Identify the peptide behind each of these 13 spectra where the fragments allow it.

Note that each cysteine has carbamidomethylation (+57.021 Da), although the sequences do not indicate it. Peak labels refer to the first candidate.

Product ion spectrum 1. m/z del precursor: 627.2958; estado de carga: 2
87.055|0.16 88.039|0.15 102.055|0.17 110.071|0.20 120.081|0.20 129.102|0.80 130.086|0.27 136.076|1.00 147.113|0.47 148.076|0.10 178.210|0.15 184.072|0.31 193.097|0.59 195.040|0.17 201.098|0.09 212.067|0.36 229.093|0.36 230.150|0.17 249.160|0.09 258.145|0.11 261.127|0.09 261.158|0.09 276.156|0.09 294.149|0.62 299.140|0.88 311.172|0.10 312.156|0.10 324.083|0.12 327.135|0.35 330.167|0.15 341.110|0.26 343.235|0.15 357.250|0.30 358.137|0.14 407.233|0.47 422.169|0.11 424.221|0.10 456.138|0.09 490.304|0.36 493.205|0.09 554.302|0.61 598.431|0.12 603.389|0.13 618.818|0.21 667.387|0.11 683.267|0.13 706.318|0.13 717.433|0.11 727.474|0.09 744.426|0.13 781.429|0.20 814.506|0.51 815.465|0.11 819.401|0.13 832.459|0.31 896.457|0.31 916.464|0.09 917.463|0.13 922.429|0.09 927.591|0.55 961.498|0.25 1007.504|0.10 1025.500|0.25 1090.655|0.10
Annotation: 147.11 y1 +K, 294.15 y2 +M[+15.9949], 407.23 y3 +L, 554.30 y4 +F, 667.39 y5 +I, 781.43 y6 +N, 896.46 y7 +D, 1025.50 y8 +E, 229.09 b2 +NN, 358.14 b3 +E, 129.10 y1-H2O, 130.09 y1-NH3, 230.15 y2-CH4SO, 343.24 y3-CH4SO, 490.30 y4-CH4SO, 603.39 y5-CH4SO, 717.43 y6-CH4SO, 832.46 y7-CH4SO, 961.50 y8-CH4SO, 212.07 b2-NH3, 341.11 b3-NH3, 456.14 b4-NH3, 683.27 b6-NH3, 87.06 a1, 201.10 a2, 88.04 immonium D, 102.06 immonium E, 120.08 immonium F
Top hit: NNEDNIFLM[+15.9949]K (very high, 99%)
Intensity explained: 50% | Precursor neutral mass: 1252.577 Da

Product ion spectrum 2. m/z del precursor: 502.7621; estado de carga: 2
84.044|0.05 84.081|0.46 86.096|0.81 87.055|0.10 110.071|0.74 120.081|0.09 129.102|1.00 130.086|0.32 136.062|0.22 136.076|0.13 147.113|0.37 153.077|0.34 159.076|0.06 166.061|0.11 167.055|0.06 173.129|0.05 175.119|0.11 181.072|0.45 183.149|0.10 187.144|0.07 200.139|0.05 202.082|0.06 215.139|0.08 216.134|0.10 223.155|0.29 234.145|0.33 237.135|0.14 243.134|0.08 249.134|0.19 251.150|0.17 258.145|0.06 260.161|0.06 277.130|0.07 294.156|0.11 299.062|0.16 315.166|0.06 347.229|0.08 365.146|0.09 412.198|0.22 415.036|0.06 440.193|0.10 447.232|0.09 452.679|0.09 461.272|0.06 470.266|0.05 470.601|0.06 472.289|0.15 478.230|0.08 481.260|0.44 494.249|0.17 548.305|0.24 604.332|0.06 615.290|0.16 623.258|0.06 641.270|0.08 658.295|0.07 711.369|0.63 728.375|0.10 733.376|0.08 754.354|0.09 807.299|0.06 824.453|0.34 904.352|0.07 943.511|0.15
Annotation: 147.11 y1 +K, 234.15 y2 +S, 347.23 y3 +L, 461.27 y4 +N, 548.31 y5 +S, 711.37 y6 +Y, 824.45 y7 +I, 129.10 y1-H2O, 130.09 y1-NH3, 216.13 y2-H2O, 315.17 int(SNL), 365.15 int(YSN), 478.23 int(IYSN), 84.08 immonium K-NH3, 86.10 immonium L/I, 87.06 immonium N, 110.07 immonium H, 136.08 immonium Y
Top hit: [+42.0106]-HIYSNLSK selected as M+1 (high, 90%)
Intensity explained: 51% | Precursor neutral mass: 1003.510 Da (M+1 peak)

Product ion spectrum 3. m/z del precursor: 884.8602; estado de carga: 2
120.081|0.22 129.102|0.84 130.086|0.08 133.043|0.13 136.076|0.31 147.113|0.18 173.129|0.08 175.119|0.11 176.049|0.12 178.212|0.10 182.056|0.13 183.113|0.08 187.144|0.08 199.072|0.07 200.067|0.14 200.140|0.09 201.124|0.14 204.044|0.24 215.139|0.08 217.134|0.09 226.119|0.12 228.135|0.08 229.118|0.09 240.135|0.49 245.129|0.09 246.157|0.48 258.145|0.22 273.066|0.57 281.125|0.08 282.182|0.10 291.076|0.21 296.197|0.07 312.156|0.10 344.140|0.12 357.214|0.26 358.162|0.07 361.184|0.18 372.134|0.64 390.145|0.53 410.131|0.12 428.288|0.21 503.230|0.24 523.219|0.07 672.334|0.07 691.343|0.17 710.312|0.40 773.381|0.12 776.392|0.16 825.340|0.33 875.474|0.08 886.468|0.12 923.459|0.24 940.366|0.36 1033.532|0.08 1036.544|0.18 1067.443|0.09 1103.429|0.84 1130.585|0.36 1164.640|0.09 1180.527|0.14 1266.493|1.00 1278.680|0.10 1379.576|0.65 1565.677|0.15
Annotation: 175.12 y1 +R, 246.16 y2 +A, 361.18 y3 +D, 710.31 y6 +SFD, 825.34 y7 +D, 940.37 y8 +D, 1103.43 y9 +Y, 1266.49 y10 +Y, 1379.58 y11 +L, 1565.68 y13 +SV, 120.08 immonium F, 133.04 immonium C(cam), 136.08 immonium Y
Top hit: [+42.0106]-CSVLYYDDSFDDAR selected as M+1 (very high, 99%)
Intensity explained: 36% | Precursor neutral mass: 1767.706 Da (M+1 peak)

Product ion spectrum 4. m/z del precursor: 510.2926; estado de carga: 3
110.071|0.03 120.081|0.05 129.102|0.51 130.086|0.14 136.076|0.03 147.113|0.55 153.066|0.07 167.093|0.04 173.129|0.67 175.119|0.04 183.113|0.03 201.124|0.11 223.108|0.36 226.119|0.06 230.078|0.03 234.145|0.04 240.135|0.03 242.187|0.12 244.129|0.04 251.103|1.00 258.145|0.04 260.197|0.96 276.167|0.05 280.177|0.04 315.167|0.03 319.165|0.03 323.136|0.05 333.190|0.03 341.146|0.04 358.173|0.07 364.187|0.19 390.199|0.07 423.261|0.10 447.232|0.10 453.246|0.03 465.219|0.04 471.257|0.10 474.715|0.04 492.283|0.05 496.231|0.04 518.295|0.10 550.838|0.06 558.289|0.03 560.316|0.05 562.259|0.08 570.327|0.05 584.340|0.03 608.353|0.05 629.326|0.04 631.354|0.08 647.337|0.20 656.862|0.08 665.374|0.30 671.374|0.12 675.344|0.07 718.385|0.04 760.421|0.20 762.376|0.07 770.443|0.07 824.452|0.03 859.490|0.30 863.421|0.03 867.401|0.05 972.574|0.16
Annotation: no ion series assigned
Top hit: unassigned
Precursor neutral mass: 1527.856 Da

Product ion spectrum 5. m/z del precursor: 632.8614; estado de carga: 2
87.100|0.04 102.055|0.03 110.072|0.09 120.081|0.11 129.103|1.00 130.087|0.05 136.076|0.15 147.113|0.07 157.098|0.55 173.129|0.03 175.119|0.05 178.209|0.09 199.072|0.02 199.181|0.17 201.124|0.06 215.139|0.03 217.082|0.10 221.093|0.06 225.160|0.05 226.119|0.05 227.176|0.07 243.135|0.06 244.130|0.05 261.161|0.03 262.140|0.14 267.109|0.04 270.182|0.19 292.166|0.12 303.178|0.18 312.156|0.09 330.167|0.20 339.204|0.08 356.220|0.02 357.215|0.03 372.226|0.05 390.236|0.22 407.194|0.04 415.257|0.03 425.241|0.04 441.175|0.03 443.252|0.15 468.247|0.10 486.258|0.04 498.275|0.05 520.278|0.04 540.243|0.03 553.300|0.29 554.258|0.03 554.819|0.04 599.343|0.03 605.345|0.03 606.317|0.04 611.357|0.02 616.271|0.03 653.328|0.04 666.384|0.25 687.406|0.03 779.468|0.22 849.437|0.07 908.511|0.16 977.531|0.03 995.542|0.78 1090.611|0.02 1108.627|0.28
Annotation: 147.11 y1 +K, 262.14 y2 +D, 390.24 y3 +K, 553.30 y4 +Y, 666.38 y5 +L, 779.47 y6 +I, 908.51 y7 +E, 995.54 y8 +S, 498.28 y8^2, 1108.63 y9 +I, 554.82 y9^2, 356.22 b3 +[+42.0106]-IIS, 129.10 y1-H2O, 130.09 y1-NH3, 244.13 y2-H2O, 372.23 y3-H2O, 977.53 y8-H2O, 1090.61 y9-H2O, 312.16 int(ISE-H2O), 330.17 int(ISE), 407.19 int(YKD), 443.25 int(ISEI), 520.28 int(LYKD), 102.06 immonium E, 136.08 immonium Y
Top hit: [+42.0106]-IISEILYKDK selected as M+1 (very high, 99%)
Intensity explained: 60% | Precursor neutral mass: 1263.708 Da (M+1 peak)

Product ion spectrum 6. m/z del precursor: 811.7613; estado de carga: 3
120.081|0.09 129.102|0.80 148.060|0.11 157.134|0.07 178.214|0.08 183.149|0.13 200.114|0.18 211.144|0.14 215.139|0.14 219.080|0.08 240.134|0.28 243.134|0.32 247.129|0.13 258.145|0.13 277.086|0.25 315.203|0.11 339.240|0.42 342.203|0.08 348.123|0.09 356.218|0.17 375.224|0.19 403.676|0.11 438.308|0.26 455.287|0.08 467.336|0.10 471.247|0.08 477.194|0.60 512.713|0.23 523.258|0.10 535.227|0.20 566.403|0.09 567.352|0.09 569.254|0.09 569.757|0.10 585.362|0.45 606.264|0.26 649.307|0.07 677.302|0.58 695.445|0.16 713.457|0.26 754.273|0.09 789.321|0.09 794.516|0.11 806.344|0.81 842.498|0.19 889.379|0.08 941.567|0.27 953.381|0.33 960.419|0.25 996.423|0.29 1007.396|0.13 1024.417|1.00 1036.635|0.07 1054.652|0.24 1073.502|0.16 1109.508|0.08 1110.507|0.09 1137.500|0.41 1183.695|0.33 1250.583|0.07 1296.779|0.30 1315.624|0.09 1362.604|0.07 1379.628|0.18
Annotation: 148.06 y1 +E, 247.13 y2 +V, 375.22 y3 +K, 585.36 y5 +PL, 713.46 y6 +K, 842.50 y7 +E, 941.57 y8 +V, 1054.65 y9 +L, 1183.70 y10 +E, 1296.78 y11 +L, 567.35 y5-H2O, 695.45 y6-H2O, 1036.64 y9-H2O, 339.24 int(KPL), 342.20 int(ELV), 348.12 int(AEM[+15.9949]), 356.22 int(ILE), 438.31 int(PLKV), 455.29 int(LELV), 467.34 int(KPLK), 471.25 int(ELVE)
Top hit: [+42.0106]-RYGDAAEM[+15.9949]AILELVEKPLKVE selected as M+1 (very high, 99%)
Intensity explained: 30% | Precursor neutral mass: 2432.262 Da (M+1 peak)

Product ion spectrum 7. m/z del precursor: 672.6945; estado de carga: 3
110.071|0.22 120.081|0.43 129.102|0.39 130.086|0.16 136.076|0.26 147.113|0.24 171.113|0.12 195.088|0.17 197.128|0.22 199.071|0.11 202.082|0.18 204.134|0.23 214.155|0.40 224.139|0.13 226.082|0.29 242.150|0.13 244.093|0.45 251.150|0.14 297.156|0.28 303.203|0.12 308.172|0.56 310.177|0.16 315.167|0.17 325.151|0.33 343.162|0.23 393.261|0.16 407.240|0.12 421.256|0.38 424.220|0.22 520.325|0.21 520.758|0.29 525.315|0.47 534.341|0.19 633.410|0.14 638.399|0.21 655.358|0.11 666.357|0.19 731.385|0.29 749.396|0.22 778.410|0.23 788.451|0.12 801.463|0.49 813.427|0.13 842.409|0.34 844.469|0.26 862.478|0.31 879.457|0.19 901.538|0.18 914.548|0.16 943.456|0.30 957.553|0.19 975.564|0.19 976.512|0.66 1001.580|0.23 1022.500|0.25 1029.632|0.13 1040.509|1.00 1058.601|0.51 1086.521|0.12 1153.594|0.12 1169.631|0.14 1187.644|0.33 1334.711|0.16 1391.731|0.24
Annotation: 147.11 y1 +K, 310.18 y2 +Y, 842.41 y8, 943.46 y9 +T, 1040.51 y10 +P, 520.76 y10^2, 1153.59 y11 +I, 244.09 b2 +EN, 343.16 b3 +V, 749.40 b7, 862.48 b8 +L, 975.56 b9 +I, 129.10 y1-H2O, 130.09 y1-NH3, 778.41 y8-CH4SO, 879.46 y9-CH4SO, 976.51 y10-CH4SO, 1022.50 y10-H2O, 226.08 b2-H2O, 325.15 b3-H2O, 424.22 b4-H2O, 731.39 b7-H2O, 844.47 b8-H2O, 957.55 b9-H2O, 315.17 a3, 171.11 int(IG), 195.09 int(GH), 251.15 int(HL), 308.17 int(IGH), 407.24 int(VIGH), 421.26 int(IGHL), 110.07 immonium H, 136.08 immonium Y
Top hit: ENVVIGHLIPTGTGM[+15.9949]GLYK selected as M+1 (very high, 99%)
Intensity explained: 58% | Precursor neutral mass: 2015.062 Da (M+1 peak)

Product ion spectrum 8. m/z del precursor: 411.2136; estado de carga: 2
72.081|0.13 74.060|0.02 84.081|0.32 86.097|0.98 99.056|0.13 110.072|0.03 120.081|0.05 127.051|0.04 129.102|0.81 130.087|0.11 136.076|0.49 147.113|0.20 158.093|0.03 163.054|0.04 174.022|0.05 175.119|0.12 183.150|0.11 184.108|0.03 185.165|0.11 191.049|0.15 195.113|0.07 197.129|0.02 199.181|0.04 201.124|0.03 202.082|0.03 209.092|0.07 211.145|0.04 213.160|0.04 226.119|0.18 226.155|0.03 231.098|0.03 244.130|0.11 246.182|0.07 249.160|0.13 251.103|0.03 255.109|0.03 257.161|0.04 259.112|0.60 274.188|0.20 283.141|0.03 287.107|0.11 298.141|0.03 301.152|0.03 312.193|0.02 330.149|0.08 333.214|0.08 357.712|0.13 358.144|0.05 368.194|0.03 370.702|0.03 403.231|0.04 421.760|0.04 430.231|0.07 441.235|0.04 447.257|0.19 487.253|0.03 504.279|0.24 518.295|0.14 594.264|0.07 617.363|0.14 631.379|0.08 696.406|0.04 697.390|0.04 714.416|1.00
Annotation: 147.11 y1 +K, 246.18 y2 +V, 333.21 y3 +S, 447.26 y4 +N, 518.30 y5 +A, 631.38 y6 +L, 129.10 y1-H2O, 130.09 y1-NH3, 430.23 y4-NH3, 283.14 int(NSV-H2O), 301.15 int(NSV), 72.08 immonium V, 84.08 immonium K-NH3, 86.10 immonium L/I
Top hit: [+42.0106]-M[+15.9949]LANSVK selected as M+1 (high, 90%)
Intensity explained: 38% | Precursor neutral mass: 820.413 Da (M+1 peak)

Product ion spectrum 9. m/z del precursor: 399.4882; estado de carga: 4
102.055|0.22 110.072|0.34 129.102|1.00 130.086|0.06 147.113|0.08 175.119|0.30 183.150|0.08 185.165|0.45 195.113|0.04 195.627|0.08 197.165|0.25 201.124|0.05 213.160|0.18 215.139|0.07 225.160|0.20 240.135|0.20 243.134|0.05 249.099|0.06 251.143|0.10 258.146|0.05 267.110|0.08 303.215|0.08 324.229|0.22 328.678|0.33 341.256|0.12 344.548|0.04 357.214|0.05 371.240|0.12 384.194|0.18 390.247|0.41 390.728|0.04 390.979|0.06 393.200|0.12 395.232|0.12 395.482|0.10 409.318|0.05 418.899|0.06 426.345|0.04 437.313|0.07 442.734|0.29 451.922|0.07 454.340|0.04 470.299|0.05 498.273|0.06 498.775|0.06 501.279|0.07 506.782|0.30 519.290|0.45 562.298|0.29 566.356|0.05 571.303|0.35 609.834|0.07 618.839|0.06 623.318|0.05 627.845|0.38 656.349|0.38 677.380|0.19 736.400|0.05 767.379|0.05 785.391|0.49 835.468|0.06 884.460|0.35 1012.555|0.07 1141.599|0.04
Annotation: no ion series assigned
Top hit: not identified
Precursor neutral mass: 1593.924 Da

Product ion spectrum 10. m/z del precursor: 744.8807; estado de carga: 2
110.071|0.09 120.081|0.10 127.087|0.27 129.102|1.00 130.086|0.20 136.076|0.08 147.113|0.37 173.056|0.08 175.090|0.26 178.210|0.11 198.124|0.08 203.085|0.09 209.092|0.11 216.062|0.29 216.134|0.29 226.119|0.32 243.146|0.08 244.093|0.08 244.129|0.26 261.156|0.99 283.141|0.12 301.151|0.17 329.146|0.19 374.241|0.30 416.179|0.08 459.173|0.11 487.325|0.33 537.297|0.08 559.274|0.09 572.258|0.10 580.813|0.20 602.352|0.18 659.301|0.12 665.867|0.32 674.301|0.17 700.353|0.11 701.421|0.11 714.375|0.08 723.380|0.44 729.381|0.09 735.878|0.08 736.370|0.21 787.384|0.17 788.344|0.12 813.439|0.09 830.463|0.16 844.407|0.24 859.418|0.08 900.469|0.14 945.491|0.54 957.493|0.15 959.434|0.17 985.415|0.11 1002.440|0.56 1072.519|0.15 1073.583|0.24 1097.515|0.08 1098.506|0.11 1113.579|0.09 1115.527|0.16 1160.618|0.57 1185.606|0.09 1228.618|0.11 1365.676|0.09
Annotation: 147.11 y1 +K, 261.16 y2 +N, 374.24 y3 +L, 487.33 y4 +L, 602.35 y5 +D, 701.42 y6 +V, 830.46 y7 +E, 945.49 y8 +D, 1073.58 y9 +K, 537.30 y9^2, 1160.62 y10 +S, 580.81 y10^2, 665.87 y12^2 +GL, 129.10 y1-H2O, 130.09 y1-NH3, 243.15 y2-H2O, 244.13 y2-NH3, 813.44 y7-NH3, 735.88 precursor-NH3^2, 459.17 int(DEVD), 736.37 precursor-NH3^2 13C
Top hit: [+42.0106]-DGLSKDEVDLLNK selected as M+1 (high, 90%)
Intensity explained: 49% | Precursor neutral mass: 1487.747 Da (M+1 peak)

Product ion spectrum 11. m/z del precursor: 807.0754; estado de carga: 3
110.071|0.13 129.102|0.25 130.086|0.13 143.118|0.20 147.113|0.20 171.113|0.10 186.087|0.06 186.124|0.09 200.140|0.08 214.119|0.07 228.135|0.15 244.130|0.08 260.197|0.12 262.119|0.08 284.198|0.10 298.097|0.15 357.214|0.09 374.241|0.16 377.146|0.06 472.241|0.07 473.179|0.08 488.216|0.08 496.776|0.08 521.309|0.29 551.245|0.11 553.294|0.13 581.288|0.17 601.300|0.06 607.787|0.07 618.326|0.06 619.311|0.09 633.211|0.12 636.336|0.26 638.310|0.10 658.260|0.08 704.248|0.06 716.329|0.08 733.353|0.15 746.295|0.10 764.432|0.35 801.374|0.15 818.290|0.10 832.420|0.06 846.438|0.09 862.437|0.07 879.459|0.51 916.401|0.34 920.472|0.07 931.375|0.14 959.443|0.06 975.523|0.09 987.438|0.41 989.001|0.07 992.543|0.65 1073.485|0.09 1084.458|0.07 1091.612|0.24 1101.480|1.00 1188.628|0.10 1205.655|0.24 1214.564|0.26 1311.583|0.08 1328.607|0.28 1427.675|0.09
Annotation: 147.11 y1 +K, 260.20 y2 +L, 374.24 y3 +N, 521.31 y4 +F, 636.34 y5 +D, 764.43 y6 +K, 879.46 y7 +D, 992.54 y8 +L, 496.78 y8^2, 1091.61 y9 +V, 1205.66 y10 +N, 171.11 b2 +GL, 284.20 b3 +I, 581.29 b5 +CH, 638.31 b6 +G, 801.37 b7 +Y, 916.40 b8 +D, 987.44 b9 +A, 1101.48 b10 +N, 551.25 b10^2, 1214.56 b11 +L, 607.79 b11^2, 1328.61 b12 +N, 1427.68 b13 +V, 129.10 y1-H2O, 130.09 y1-NH3, 357.21 y3-NH3, 618.33 y5-H2O, 619.31 y5-NH3, 862.44 y7-NH3, 975.52 y8-NH3, 1188.63 y10-NH3, 1084.46 b10-NH3, 1311.58 b12-NH3, 143.12 a2, 553.29 a5, 959.44 a9, 1073.49 a10, 186.09 int(AN), 186.12 int(NV-CO), 200.14 int(NL-CO), 214.12 int(NV), 228.14 int(NL), 244.13 int(DK), 262.12 int(FN), 298.10 int(CH), 377.15 int(DFN), 472.24 int(LDKD), 473.18 int(HGYD), 110.07 immonium H
Top hit: GLICHGYDANLNVLDKDFNLK (very high, 99%)
Intensity explained: 88% | Precursor neutral mass: 2418.204 Da

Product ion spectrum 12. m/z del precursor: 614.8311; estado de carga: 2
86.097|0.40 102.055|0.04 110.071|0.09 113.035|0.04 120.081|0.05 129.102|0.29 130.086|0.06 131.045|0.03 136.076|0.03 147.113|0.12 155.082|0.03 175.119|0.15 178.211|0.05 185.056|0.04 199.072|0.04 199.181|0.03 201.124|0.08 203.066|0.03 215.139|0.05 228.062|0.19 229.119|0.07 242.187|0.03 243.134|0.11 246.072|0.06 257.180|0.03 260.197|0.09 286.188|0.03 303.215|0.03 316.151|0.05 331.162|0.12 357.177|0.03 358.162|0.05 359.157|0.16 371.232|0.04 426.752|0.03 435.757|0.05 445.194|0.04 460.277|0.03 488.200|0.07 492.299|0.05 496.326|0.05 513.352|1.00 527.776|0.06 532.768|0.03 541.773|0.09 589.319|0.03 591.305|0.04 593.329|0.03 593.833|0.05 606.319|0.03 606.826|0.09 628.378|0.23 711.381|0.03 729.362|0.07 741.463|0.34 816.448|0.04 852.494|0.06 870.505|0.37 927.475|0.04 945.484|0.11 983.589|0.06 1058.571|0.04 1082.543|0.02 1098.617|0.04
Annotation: 175.12 y1 +R, 303.22 y2 +K, 513.35 y4 +PI, 628.38 y5 +D, 741.46 y6 +L, 371.23 y6^2, 870.51 y7 +E, 435.76 y7^2, 983.59 y8 +L, 492.30 y8^2, 1098.62 y9 +D, 358.16 b3 +[+42.0106]-SDL, 286.19 y2-NH3, 496.33 y4-NH3, 852.49 y7-H2O, 426.75 y7-H2O^2, 102.06 a1, 201.12 int(DL-CO), 215.14 int(LE-CO), 229.12 int(DL), 242.19 int(IK), 243.13 int(LE), 86.10 immonium L/I
Top hit: [+42.0106]-SDLELDPIKR selected as M+1 (very high, 99%)
Intensity explained: 56% | Precursor neutral mass: 1227.648 Da (M+1 peak)

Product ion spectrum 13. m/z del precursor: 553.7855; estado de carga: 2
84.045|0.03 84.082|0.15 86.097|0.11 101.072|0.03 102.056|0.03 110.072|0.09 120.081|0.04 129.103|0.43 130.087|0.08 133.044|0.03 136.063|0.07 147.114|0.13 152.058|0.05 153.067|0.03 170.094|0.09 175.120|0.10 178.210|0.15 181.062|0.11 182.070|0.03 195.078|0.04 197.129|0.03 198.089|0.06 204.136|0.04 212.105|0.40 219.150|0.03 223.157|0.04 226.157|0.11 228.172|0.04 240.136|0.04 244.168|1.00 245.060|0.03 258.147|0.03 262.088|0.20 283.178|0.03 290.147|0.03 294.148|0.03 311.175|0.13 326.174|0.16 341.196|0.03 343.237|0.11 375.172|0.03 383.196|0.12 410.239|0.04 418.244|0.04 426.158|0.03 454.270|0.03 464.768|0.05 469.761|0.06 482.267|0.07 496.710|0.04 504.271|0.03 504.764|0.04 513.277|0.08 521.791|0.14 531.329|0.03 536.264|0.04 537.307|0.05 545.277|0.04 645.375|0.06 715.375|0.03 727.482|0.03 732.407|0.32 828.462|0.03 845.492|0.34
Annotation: 175.12 y1 +R, 290.15 y2 +D, 418.24 y3 +K, 531.33 y4 +L, 645.38 y5 +N, 732.41 y6 +S, 845.49 y7 +L, 262.09 b2 +NM[+15.9949], 375.17 b3 +L, 715.38 y6-NH3, 828.46 y7-NH3, 198.09 b2-CH4SO, 245.06 b2-NH3, 311.18 b3-CH4SO, 521.79 precursor-CH4SO^2, 545.28 precursor-NH3^2, 84.08 immonium K-NH3, 86.10 immonium L/I
Top hit: NM[+15.9949]LSNLKDR (very high, 99%)
Intensity explained: 30% | Precursor neutral mass: 1105.556 Da

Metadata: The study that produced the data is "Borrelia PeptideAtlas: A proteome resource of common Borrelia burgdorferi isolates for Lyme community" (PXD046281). The sample was prepared from Borreliella burgdorferi.